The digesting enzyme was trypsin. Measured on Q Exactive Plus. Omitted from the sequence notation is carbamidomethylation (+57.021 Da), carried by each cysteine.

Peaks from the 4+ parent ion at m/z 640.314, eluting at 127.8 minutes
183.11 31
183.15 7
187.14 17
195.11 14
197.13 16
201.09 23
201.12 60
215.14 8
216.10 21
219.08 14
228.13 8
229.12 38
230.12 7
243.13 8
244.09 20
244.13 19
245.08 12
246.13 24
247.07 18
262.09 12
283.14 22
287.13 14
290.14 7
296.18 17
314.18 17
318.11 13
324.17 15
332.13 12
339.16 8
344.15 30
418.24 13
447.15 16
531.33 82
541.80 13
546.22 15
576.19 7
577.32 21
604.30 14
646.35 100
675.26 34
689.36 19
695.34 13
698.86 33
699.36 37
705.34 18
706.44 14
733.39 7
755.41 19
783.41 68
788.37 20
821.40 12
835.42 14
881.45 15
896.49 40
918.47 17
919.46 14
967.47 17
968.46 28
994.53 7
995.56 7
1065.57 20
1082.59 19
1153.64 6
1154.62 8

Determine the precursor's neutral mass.
2557.227 Da, the result of (m/z minus 1.00728) times 4.

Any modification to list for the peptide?
Yes, it has deamidation on N18.

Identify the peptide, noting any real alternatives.
VEDMAELTCLNEASVLHN(deam)LKDR (0.99)

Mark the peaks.
ion	m/z
y2	290.14
y3	418.24
y4	531.33
y5	646.35
y6	783.41
y7	896.49
y8	995.56
y9	1082.59
y9 2+	541.80
y10	1153.64
y10 2+	577.32
y12 2+	698.86
y13 2+	755.41
y14 2+	835.42
y18 3+	695.34
b2	229.12
b3	344.15
b5	546.22
b6	675.26
y9-NH3	1065.57
a2	201.12
internal LT-CO	187.14
internal LT-H2O	197.13
internal AE	201.09
internal LT	215.14
internal NE-CO	216.10
internal DM-CO	219.08
internal LN	228.13
internal EL	243.13
internal NE	244.09
internal KD	244.13
internal ED	245.08
internal DM	247.07
internal TC	262.09
internal DMA	318.11
internal MAE	332.13
internal EDMA	447.15
y12 2+ iso1	699.36

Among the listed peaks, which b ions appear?
b2, b3, b5 and b6.

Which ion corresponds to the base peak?
Assignment for m/z 646.35: y5, i.e. the last 5 residues (NLKDR), charge 1+.

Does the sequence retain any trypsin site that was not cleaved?
Missed cleavages: 1; C-terminal to K20.